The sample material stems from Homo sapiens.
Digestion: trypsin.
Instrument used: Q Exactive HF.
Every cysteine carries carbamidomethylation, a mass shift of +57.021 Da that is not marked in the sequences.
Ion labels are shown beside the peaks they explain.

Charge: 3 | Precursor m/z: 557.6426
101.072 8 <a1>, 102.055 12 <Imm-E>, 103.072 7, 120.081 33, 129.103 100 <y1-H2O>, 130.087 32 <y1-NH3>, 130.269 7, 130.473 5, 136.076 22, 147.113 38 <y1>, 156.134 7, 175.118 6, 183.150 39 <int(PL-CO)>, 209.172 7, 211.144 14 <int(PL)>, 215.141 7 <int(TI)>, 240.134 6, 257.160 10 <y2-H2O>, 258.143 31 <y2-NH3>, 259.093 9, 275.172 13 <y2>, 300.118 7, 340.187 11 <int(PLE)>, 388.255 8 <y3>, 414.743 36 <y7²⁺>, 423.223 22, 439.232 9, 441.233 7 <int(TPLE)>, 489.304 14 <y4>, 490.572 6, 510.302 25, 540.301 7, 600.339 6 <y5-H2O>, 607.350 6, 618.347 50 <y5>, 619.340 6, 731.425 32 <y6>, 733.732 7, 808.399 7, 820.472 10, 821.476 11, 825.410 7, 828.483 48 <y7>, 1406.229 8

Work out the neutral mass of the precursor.
From (m/z − 1.00728) × 3 we get 1669.906 Da.

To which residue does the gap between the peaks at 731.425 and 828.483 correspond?
With a residue mass of 97.053, proline (P) matches the gap of 97.058.

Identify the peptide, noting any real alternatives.
- QWKIEGTPLETIQK	0.99

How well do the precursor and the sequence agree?
The expected m/z is 557.6419, making the error +1.2 ppm.

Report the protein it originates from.
NADH dehydrogenase [ubiquinone] 1 beta subcomplex subunit 3 (NDUFB3, O43676), residues 21 to 34.